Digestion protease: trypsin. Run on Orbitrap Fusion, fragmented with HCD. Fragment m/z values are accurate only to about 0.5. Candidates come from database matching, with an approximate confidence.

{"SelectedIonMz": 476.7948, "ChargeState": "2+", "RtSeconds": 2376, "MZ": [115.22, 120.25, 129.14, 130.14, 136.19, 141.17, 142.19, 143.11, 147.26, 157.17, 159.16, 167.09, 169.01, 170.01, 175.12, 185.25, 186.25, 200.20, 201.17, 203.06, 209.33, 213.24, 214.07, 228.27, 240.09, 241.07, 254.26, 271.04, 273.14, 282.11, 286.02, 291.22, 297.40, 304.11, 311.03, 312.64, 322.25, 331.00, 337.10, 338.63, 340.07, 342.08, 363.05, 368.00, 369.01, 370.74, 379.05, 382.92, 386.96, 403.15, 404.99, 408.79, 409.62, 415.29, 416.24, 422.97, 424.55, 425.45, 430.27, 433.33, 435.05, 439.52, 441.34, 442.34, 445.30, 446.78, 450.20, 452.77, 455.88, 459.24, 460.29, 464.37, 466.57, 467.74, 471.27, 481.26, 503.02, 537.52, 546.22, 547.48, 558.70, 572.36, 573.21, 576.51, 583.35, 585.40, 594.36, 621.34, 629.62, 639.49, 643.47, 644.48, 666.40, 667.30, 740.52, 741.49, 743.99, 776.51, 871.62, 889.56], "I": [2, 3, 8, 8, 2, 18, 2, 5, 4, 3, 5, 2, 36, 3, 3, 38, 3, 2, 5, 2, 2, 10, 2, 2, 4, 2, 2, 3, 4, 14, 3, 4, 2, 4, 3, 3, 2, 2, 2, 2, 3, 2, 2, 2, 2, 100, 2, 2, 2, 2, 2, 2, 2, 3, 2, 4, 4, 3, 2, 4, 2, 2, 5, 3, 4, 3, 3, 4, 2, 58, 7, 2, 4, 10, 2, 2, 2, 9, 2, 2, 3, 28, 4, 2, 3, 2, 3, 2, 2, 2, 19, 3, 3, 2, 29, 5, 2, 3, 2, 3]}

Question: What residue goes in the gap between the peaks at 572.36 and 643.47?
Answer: Peak-to-peak difference 71.11; matches alanine (A), residue mass 71.04.

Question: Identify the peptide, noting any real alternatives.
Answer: {"IVPALPASGK": 0.99}

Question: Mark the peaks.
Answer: 129.14 (y1-18), 147.26 (y1), 185.25 (a2), 213.24 (b2), 291.22 (y3), 370.74 (y8^2+), 441.34 (y5-18), 459.24 (y5), 460.29 (y5 isotope), 467.74 (parent-18^2+), 572.36 (y6), 573.21 (y6 isotope), 643.47 (y7), 740.52 (y8), 741.49 (y8 isotope)

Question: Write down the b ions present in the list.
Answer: b2.